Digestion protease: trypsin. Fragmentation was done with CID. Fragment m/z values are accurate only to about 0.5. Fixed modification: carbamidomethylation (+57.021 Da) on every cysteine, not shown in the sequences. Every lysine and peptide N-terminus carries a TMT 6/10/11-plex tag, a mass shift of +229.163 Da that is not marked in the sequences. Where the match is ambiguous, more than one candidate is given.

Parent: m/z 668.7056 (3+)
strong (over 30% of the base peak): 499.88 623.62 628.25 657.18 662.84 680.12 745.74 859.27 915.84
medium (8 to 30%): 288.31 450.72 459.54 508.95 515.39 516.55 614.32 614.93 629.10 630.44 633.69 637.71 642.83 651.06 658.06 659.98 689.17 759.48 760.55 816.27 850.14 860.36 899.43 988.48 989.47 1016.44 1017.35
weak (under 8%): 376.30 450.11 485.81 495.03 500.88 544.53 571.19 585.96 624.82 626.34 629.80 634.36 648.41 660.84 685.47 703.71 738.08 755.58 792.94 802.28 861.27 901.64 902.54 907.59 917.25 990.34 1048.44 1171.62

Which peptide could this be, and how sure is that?
QEESITVQTMINILR, probability 0.99

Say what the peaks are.
662.84 prec-H2O+++
915.84 b14++
859.27 b13++
623.62 b9++
745.74 b11++
499.88 b7-H2O++
680.12 b10-H2O++
628.25 y5
515.39 y4
759.48 y6 or y13++
614.32 b9-H2O++
988.48 y8
629.10 y5 isotope
689.17 b10++
850.14 b13-H2O++
288.31 y2
816.27 b5
989.47 y8 isotope
1016.44 b7
508.95 b7++
899.43 b6-H2O
516.55 y4 isotope
917.25 b6
495.03 y8++
802.28 b12++
544.53 y9++
485.81 y8-H2O++
1171.62 y10-NH3

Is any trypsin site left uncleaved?
The peptide contains none.

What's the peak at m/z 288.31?
The ion at m/z 288.31 is y2, corresponding to the last 2 residues (LR), charge 1+.